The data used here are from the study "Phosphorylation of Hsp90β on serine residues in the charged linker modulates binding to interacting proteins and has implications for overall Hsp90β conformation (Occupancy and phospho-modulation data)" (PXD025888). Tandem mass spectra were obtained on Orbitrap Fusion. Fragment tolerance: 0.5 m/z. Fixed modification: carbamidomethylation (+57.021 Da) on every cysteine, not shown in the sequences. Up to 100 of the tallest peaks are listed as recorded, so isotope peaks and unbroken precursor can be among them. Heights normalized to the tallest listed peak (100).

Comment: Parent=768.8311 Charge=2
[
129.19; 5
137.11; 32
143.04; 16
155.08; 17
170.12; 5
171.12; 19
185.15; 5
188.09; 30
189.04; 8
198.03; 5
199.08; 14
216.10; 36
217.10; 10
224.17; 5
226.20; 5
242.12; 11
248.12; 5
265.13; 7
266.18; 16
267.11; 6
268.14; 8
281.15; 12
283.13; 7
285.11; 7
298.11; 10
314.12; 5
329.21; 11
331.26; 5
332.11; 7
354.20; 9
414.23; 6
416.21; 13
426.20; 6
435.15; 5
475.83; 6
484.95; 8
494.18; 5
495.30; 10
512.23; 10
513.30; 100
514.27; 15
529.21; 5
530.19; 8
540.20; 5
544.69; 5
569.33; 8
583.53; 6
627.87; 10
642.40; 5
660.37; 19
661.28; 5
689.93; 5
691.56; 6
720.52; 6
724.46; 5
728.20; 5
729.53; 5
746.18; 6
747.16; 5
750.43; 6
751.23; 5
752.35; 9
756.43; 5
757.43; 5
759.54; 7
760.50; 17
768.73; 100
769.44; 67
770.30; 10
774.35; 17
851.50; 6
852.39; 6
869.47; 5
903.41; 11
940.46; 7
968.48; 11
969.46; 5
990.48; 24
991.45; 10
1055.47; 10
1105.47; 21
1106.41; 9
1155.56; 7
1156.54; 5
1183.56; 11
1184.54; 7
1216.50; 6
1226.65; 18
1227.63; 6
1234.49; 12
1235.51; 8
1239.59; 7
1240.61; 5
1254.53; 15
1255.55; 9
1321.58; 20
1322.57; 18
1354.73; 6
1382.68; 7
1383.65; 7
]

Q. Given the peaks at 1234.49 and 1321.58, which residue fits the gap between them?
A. It works out to 87.09, which fits serine (S) (residue mass 87.03).

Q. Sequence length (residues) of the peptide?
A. Length: 14 residues.

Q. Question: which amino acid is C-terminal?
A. Lysine, symbol K.

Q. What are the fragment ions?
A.
y1+	155.08
y2+	242.12
y3+	329.21
y4+	416.21
y5+	513.30
y6+	660.37
y7+	774.35
y8+	903.41
y9+	990.48
y10+	1105.47
y11+	1234.49
y12+	1321.58
b2+	216.10
b13+	1382.68
y1-H2O+	137.11
y2-H2O+	224.17
y5-H2O+	495.30
y6-H2O+	642.40
y7-H2O+	756.43
y11-H2O+	1216.50
b2-H2O+	198.03
b2-NH3+	199.08
b3-H2O+	285.11
b4-H2O+	414.23
b5-H2O+	529.21
b5-NH3+	530.19
b7-NH3+	746.18
a2+	188.09
y5+ isotope	514.27
y9+ isotope	991.45
y10+ isotope	1106.41
y11+ isotope	1235.51
y12+ isotope	1322.57

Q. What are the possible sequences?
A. NTSEDSENFPSSSK[Label:13C(6)15N(2)]
Assignment confidence: 0.99
Not ruled out: n/a

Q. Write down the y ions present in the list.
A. y1, y2, y3, y4, y5, y6, y7, y8, y9, y10, y11 and y12.

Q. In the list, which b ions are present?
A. b2 and b13.

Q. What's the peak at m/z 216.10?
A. It is b2+ at m/z 216.10: the first 2 residues (NT), charge 1+.